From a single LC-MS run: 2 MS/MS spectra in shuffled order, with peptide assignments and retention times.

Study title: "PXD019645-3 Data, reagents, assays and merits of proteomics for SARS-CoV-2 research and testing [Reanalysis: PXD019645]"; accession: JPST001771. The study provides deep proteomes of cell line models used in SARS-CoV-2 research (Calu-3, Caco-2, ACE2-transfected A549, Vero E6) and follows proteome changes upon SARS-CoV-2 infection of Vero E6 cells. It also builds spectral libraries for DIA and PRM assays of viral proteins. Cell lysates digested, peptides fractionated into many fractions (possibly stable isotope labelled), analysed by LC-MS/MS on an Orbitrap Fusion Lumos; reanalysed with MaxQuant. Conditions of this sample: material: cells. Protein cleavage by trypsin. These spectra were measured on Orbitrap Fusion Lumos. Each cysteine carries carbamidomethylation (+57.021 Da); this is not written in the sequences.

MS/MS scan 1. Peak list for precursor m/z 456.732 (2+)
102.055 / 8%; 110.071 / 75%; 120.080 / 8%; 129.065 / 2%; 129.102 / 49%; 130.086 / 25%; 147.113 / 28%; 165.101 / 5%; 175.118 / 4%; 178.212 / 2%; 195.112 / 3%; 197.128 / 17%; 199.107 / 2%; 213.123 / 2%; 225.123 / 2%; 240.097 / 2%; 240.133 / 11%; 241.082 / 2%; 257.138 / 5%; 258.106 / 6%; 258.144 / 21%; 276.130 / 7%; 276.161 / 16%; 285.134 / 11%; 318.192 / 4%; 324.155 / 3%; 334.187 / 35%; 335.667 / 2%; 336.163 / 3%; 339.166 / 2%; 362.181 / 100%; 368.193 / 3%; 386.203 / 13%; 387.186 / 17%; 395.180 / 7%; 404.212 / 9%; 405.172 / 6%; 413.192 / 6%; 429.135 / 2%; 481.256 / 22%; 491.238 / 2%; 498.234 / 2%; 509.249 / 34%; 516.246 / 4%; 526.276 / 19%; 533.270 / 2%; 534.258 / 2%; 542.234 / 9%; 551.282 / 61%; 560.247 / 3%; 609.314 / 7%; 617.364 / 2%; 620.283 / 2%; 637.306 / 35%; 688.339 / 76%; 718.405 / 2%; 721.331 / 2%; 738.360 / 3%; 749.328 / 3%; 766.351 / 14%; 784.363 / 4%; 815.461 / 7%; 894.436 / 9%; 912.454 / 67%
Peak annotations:
m/z 102.055: imm. E
m/z 110.071: imm. H
m/z 120.080: imm. F
m/z 129.102: y1-H2O
m/z 130.086: y1-NH3
m/z 147.113: y1
m/z 197.128: a2
m/z 225.123: b2
m/z 240.097: QE-H2O internal
m/z 257.138: HF-CO internal
m/z 258.106: QE internal
m/z 258.144: y2-H2O
m/z 285.134: HF internal
m/z 334.187: a3
m/z 335.667: y5-H2O++
m/z 336.163: y5-NH3++
m/z 362.181: b3
m/z 386.203: y3-H2O
m/z 387.186: y3-NH3
m/z 404.212: y3
m/z 413.192: HFQ internal
m/z 481.256: a4
m/z 491.238: b4-H2O
m/z 509.249: b4
m/z 526.276: LHFQ internal
m/z 533.270: y4-H2O
m/z 534.258: y4-NH3
m/z 542.234: HFQE internal
m/z 551.282: y4
m/z 609.314: a5
m/z 620.283: b5-NH3
m/z 637.306: b5
m/z 688.339: y5
m/z 738.360: a6
m/z 749.328: b6-NH3
m/z 766.351: b6
m/z 912.454: precursor
Peptide call: [-17.0265]-QLHFQEK [99%]
Eluted at 6.9 min

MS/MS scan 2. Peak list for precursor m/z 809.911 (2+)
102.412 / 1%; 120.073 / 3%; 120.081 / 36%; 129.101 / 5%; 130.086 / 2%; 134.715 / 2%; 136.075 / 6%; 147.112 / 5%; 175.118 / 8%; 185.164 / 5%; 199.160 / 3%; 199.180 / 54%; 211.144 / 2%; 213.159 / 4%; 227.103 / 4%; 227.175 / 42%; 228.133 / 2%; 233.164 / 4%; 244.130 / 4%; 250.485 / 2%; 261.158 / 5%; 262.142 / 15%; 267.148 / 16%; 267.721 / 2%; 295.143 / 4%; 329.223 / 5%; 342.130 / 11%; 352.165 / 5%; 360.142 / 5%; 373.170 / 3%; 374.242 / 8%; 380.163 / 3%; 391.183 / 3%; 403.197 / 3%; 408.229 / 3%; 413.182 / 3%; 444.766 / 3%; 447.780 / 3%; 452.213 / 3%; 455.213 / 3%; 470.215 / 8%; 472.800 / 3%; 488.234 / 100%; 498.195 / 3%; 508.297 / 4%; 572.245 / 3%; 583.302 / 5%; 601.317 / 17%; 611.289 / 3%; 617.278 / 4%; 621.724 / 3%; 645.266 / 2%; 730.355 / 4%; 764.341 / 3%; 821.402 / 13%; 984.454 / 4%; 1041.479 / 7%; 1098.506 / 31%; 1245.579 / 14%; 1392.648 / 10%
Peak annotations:
m/z 120.081: imm. F
m/z 129.101: y1-H2O
m/z 130.086: y1-NH3
m/z 136.075: imm. Y
m/z 147.112: y1
m/z 199.180: a2
m/z 211.144: LP internal
m/z 227.103: PE internal
m/z 227.175: b2
m/z 233.164: IF-CO internal
m/z 244.130: y2-H2O
m/z 261.158: IF internal
m/z 262.142: y2
m/z 267.148: FF-CO internal
m/z 295.143: FF internal
m/z 342.130: PED internal
m/z 352.165: FFG internal
m/z 373.170: y3-H2O
m/z 374.242: b3
m/z 391.183: y3
m/z 408.229: IFF internal
m/z 455.213: LPED internal
m/z 470.215: y4-H2O
m/z 488.234: y4
m/z 583.302: y5-H2O
m/z 601.317: y5
m/z 821.402: y7
m/z 984.454: y8
m/z 1041.479: y9
m/z 1098.506: y10
m/z 1245.579: y11
m/z 1392.648: y12
Peptide call: LIFFGGYGYLPEDK [99%]
Eluted at 15.0 min